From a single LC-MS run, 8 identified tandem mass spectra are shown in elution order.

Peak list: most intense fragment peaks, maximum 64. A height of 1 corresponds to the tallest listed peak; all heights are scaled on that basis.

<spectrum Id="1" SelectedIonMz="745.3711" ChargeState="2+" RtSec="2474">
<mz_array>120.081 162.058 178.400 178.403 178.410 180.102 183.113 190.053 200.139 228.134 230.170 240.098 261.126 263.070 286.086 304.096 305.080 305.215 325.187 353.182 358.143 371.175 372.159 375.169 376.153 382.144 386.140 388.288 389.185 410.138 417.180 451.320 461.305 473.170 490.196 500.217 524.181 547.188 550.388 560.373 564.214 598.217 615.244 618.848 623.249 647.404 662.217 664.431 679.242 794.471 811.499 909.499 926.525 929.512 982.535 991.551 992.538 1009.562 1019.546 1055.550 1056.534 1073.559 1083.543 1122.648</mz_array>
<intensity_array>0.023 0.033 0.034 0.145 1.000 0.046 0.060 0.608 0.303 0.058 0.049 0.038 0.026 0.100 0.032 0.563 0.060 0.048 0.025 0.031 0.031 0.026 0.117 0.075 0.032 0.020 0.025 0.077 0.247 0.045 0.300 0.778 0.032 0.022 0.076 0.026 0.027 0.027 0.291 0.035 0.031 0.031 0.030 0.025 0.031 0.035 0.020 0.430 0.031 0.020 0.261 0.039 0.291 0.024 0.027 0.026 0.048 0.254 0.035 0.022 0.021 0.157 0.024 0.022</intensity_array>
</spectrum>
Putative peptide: [+42.0106]-M[+15.9949]NIM[+15.9949]DFNVK[+304.2071] (almost certain)
Organism: Homo sapiens
Fragment ions:
120.081	imm. F
162.058	a1
190.053	b1
200.139	int(NI-CO)
228.134	int(NI)
240.098	b2-CH4SO
261.126	int(IM[+15.9949])
263.070	int(M[+15.9949]D)
286.086	b2-H2O
304.096	b2
305.215	tag ion
353.182	b3-CH4SO
375.169	int(NIM[+15.9949])
376.153	int(IM[+15.9949]D)
389.185	a3
410.138	int(M[+15.9949]DF)
417.180	b3
451.320	y1
490.196	int(NIM[+15.9949]D)
500.217	b4-CH4SO
524.181	int(M[+15.9949]DFN)
547.188	b4-NH3
550.388	y2
564.214	b4
615.244	b5-CH4SO
647.404	y3-NH3
662.217	b5-NH3
664.431	y3
679.242	b5
794.471	y4-NH3
811.499	y4
909.499	y5-NH3
926.525	y5
1009.562	y6-CH4SO
1055.550	y6-H2O
1056.534	y6-NH3
1073.559	y6
1122.648	y7-CH4SO

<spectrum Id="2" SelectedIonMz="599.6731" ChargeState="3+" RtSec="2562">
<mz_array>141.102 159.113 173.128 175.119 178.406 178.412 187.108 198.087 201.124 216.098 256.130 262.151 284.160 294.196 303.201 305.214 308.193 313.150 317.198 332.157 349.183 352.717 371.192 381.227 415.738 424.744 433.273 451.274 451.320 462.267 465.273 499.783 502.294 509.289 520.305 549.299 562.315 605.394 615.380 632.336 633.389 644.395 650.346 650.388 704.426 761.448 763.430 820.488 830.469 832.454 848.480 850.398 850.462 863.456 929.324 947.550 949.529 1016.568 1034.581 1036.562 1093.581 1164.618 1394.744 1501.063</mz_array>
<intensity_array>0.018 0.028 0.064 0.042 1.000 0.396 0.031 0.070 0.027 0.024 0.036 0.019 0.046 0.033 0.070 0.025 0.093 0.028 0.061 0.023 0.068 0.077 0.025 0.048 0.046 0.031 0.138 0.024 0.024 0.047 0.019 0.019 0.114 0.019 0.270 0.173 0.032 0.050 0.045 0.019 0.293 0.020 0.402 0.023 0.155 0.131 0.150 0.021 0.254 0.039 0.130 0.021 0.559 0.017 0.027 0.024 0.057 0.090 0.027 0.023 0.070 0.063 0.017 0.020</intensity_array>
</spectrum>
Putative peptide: [+304.2071]-QSIAGSVSITSLSSR (almost certain)
Organism: Homo sapiens
Fragment ions:
159.113	int(SV-CO)
173.128	int(SI-CO)
175.119	y1
187.108	int(SV)
198.087	int(AGS-H2O)
201.124	int(SI)
216.098	int(AGS)
262.151	y2
305.214	tag ion
332.157	y3-NH3
349.183	y3
433.273	b1
462.267	y4
502.294	b2-H2O
520.305	b2
549.299	y5
605.394	a3
615.380	b3-H2O
632.336	y6-H2O
633.389	b3
650.346	y6
704.426	b4
761.448	b5
763.430	y7
820.488	a6
830.469	b6-H2O
832.454	y8-H2O
848.480	b6
850.462	y8
947.550	b7
949.529	y9
1016.568	b8-H2O
1034.581	b8
1036.562	y10
1093.581	y11
1164.618	y12

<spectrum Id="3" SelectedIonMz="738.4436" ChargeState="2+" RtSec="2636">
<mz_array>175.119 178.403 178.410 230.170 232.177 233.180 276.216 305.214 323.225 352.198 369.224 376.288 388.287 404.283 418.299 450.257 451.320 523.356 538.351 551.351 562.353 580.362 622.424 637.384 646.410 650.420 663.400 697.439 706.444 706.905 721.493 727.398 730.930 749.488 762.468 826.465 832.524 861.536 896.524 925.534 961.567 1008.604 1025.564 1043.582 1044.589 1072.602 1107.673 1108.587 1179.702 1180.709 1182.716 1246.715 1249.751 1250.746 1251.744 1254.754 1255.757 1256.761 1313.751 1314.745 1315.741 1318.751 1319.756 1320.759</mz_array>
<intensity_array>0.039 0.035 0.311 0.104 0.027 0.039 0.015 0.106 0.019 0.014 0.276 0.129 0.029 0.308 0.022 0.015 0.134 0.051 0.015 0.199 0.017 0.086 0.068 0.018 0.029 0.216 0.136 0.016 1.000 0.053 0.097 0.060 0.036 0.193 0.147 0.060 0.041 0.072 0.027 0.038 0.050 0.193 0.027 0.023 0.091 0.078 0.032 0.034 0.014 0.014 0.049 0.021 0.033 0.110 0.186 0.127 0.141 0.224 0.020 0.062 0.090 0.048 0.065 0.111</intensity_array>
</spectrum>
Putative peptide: [+304.2071]-VFVVM[+15.9949]EK[+304.2071] (almost certain)
Fragment ions:
305.214	tag ion
376.288	a1
404.283	b1
451.320	y1
523.356	a2
551.351	b2
562.353	y2-H2O
580.362	y2
622.424	a3
650.420	b3
663.400	y3-CH4SO
706.444	p-CH4SO^2
721.493	a4
727.398	y3
749.488	b4
762.468	y4-CH4SO
826.465	y4
832.524	b5-CH4SO
861.536	y5-CH4SO
896.524	b5
925.534	y5
961.567	b6-CH4SO
1008.604	y6-CH4SO
1025.564	b6
1072.602	y6

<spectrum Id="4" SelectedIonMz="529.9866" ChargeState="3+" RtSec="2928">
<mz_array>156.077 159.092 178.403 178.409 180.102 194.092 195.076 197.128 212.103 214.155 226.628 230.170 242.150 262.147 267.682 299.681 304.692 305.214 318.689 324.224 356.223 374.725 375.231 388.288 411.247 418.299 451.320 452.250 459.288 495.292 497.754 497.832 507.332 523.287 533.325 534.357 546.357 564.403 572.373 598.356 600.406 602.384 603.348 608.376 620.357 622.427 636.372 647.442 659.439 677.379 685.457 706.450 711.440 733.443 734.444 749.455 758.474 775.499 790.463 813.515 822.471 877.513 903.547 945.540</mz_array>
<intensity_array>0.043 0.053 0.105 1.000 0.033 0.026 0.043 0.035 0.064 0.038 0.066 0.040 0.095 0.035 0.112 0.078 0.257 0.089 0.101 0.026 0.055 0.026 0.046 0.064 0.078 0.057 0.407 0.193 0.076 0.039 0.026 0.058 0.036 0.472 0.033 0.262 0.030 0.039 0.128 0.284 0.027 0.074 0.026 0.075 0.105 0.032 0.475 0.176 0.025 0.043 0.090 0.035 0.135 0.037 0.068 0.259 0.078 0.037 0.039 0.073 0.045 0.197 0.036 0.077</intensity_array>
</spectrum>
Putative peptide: [+304.2071]-M[+15.9949]AILQIM[+15.9949]K[+304.2071] (almost certain)
Organism: Homo sapiens
Fragment ions:
267.682	y2-CH4SO^2
299.681	y2^2
305.214	tag ion
324.224	y3-CH4SO^2
356.223	y3^2
451.320	y1
452.250	b1
459.288	b2-CH4SO
495.292	a2
523.287	b2
534.357	y2-CH4SO
572.373	b3-CH4SO
598.356	y2
608.376	a3
636.372	b3
647.442	y3-CH4SO
685.457	b4-CH4SO
711.440	y3
749.455	b4
775.499	y4-CH4SO
813.515	b5-CH4SO
822.471	y4-NH3
877.513	b5

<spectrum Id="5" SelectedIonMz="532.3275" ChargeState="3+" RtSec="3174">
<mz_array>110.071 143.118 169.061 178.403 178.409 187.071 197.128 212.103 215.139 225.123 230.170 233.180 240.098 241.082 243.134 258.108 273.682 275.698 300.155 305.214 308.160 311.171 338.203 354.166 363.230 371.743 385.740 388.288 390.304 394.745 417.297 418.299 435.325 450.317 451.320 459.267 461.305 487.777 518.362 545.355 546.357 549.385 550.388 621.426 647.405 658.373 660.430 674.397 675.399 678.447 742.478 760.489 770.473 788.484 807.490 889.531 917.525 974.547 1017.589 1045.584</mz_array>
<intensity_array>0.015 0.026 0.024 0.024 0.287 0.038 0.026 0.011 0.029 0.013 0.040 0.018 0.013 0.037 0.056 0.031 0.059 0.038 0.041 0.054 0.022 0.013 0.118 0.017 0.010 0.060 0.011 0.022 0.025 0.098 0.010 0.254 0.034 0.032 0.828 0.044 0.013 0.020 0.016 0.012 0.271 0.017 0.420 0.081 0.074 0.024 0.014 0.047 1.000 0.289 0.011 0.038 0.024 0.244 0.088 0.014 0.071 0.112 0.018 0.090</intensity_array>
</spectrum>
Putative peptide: [+304.2071]-LQELEGAVK[+304.2071] (almost certain)
Organism: Homo sapiens
Fragment ions:
169.061	int(EG-H2O)
187.071	int(EG)
215.139	int(EL-CO)
225.123	int(EL-H2O)
240.098	int(QE-H2O)
243.134	int(EL)
258.108	int(QE)
275.698	y2^2
300.155	int(LEG)
305.214	tag ion
390.304	a1
418.299	b1
451.320	y1
518.362	a2
546.357	b2
550.388	y2
621.426	y3
647.405	a3
658.373	b3-NH3
675.399	b3
678.447	y4
760.489	a4
770.473	b4-H2O
788.484	b4
807.490	y5
889.531	a5
917.525	b5
974.547	b6
1017.589	a7
1045.584	b7

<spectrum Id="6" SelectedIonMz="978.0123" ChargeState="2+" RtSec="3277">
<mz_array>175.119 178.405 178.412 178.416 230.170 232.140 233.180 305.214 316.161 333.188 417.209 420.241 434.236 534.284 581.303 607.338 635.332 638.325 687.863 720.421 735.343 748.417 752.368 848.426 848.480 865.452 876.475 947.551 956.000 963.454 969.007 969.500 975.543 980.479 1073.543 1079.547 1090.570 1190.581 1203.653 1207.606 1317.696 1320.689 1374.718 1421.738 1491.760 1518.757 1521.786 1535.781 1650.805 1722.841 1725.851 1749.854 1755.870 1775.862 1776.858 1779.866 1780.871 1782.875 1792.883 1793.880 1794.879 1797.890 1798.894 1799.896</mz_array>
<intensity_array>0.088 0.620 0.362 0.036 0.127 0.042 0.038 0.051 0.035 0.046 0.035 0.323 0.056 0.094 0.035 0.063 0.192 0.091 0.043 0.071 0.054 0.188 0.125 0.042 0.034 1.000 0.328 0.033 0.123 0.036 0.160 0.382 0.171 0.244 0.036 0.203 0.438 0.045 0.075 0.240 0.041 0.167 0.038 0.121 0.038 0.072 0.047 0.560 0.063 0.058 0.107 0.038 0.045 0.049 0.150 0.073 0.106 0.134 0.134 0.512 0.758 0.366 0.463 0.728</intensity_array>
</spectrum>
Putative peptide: [+304.2071]-DNTLQVDINGFTTGR (almost certain)
Organism: Homo sapiens
Fragment ions:
175.119	y1
232.140	y2
305.214	tag ion
316.161	y3-NH3
333.188	y3
417.209	y4-NH3
420.241	b1
434.236	y4
534.284	b2
581.303	y5
607.338	a3
635.332	b3
638.325	y6
720.421	a4
735.343	y7-NH3
748.417	b4
752.368	y7
848.426	y8-NH3
848.480	a5
865.452	y8
876.475	b5
947.551	a6
963.454	y9-NH3
969.007	p-H2O^2
969.500	p-NH3^2
975.543	b6
980.479	y9
1073.543	b7-NH3
1079.547	y10
1090.570	b7
1190.581	y11-NH3
1203.653	b8
1207.606	y11
1317.696	b9
1320.689	y12
1374.718	b10
1421.738	y13
1518.757	y14-NH3
1521.786	b11
1535.781	y14

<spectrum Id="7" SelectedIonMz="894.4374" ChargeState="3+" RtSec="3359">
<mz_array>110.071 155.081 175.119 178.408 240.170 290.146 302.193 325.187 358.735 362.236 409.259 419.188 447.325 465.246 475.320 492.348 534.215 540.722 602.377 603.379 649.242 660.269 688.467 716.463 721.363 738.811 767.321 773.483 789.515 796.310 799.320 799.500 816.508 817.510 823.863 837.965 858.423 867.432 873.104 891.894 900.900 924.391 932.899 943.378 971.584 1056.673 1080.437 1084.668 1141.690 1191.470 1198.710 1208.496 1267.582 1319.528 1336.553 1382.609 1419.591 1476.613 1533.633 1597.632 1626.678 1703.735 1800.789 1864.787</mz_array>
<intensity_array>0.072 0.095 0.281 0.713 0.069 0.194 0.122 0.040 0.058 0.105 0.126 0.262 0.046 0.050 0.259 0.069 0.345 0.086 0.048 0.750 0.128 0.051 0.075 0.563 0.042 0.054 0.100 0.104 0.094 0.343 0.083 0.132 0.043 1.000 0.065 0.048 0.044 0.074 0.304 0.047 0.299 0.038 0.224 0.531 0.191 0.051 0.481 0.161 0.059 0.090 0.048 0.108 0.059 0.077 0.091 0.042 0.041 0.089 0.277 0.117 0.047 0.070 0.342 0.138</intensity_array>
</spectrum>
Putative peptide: [+304.2071]-GLQLTPGIGGM[+15.9949]QQHFFDDEDR (almost certain)
Organism: Homo sapiens
Fragment ions:
110.071	imm. H
155.081	int(PG)
175.119	y1
290.146	y2
325.187	int(PGIG)
362.236	b1
419.188	y3
447.325	a2
475.320	b2
534.215	y4
540.722	y8^2
603.379	b3
649.242	y5
660.269	y10-NH3^2
688.467	a4
716.463	b4
767.321	y13-CH4SO^2
789.515	a5
796.310	y6
799.320	y13^2
799.500	b5-H2O
817.510	b5
873.104	p-CH4SO^3
900.900	y16-CH4SO^2
924.391	y16-NH3^2
932.899	y16^2
943.378	y7
971.584	b7
1056.673	a8
1080.437	y8
1084.668	b8
1141.690	b9
1191.470	y9-NH3
1198.710	b10
1208.496	y9
1319.528	y10-NH3
1336.553	y10
1419.591	y11-CH4SO
1476.613	y12-CH4SO
1533.633	y13-CH4SO
1597.632	y13
1703.735	y15-CH4SO
1800.789	y16-CH4SO
1864.787	y16

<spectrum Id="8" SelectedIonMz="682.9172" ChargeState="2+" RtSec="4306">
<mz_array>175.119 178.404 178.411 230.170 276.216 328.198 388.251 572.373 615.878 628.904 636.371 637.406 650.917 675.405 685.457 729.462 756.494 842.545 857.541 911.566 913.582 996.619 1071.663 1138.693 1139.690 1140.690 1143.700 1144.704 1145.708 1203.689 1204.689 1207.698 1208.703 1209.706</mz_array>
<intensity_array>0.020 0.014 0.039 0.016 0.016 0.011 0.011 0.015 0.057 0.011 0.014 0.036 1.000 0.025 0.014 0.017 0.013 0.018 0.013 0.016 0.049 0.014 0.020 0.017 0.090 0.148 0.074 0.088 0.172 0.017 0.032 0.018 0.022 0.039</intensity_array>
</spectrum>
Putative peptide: [+304.2071]-M[+15.9949]ALLATVLGR (highly likely)
Organism: Homo sapiens
Fragment ions:
175.119	y1
328.198	y3-NH3
572.373	b3-CH4SO
636.371	b3
650.917	p-CH4SO^2
685.457	b4-CH4SO
729.462	y7
756.494	b5-CH4SO
842.545	y8
857.541	b6-CH4SO
913.582	y9

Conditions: Sample organism: Homo sapiens. Experimental condition: strain: HCT116; material: cell lysate; extract: soluble fraction after 48-58 °C heat gradient; multiplexed treatments: water control, O-acetyl-ADP-ribose, ADP-ribose, nicotinamide, NAD, AMP (1 mM each). The peptides result from digestion with trypsin. The peptide ions were fragmented by HCD; the mass spectrometer was Orbitrap Fusion Lumos.